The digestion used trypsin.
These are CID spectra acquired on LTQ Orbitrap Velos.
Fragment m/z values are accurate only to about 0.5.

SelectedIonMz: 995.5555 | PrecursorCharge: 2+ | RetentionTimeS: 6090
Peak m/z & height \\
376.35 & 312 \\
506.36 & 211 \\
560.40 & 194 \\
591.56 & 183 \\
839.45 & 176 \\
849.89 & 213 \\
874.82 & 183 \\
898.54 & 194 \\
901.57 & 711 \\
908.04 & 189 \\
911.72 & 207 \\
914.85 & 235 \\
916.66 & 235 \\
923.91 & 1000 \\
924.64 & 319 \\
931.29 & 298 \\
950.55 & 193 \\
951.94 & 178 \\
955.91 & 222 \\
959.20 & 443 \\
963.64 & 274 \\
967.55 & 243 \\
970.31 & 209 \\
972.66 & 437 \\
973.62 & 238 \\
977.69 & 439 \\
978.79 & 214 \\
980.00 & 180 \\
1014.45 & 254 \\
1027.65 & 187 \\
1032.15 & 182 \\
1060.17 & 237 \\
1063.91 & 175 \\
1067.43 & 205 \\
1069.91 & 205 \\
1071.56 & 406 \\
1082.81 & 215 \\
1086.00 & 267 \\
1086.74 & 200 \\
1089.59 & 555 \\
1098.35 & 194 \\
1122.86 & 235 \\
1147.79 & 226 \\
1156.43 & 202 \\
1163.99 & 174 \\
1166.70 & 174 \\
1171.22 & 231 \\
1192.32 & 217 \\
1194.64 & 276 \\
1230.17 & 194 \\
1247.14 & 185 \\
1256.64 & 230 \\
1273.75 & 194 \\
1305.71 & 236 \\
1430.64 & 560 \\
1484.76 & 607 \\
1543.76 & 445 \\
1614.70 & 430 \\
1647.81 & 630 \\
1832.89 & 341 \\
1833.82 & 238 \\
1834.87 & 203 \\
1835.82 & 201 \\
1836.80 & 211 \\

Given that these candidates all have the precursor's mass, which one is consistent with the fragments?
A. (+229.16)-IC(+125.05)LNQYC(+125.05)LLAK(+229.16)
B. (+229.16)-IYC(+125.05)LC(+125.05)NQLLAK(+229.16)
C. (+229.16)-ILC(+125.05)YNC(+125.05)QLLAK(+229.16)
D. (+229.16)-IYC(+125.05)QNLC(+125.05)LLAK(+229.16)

(D)

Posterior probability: 99%
What each peak is:
- y1, 376.35
- b2, 506.36
- y3, 560.40
- y5, 901.57
- y6, 1014.45
- b6-H2O, 1071.56
- b6, 1089.59
- y8, 1256.64
- b8, 1430.64
- y9, 1484.76
- b9, 1543.76
- b10, 1614.70
- y10, 1647.81